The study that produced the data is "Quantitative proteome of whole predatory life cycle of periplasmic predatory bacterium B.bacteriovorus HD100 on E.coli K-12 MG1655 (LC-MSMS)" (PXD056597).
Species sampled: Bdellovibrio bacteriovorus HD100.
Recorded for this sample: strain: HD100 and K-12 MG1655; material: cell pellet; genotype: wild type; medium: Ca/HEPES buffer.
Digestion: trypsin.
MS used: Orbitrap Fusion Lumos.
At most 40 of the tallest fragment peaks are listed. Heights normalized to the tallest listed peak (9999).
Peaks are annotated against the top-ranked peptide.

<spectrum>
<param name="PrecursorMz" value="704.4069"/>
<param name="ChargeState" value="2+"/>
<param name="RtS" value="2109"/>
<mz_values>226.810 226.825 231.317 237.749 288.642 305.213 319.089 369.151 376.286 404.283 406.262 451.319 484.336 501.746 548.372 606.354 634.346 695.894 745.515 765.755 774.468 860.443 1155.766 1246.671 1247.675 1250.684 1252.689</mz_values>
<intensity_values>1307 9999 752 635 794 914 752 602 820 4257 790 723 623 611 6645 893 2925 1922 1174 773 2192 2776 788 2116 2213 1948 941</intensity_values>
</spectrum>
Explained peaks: 305.21 [tag ion], 406.26 [b1], 451.32 [y1], 548.37 [y2], 606.35 [a3], 634.35 [b3], 695.89 [precursor-NH3(2+)], 774.47 [y4], 860.44 [b5]
Interpretation: (tmtpro)-TNNPEPK(tmtpro)
Confidence in the match: 90%
PTMs: a TMTpro tag on the N-terminus and a TMTpro tag on K7; Chemical formula: C49[13C]14H104N12[15N]4O19; Intensity explained: 39%; Backbone bonds with an ion: 4 of 6; Taxon: Bdellovibrio bacteriovorus; Observed mass: 1406.799 Da; Order taken from the database: P4-E5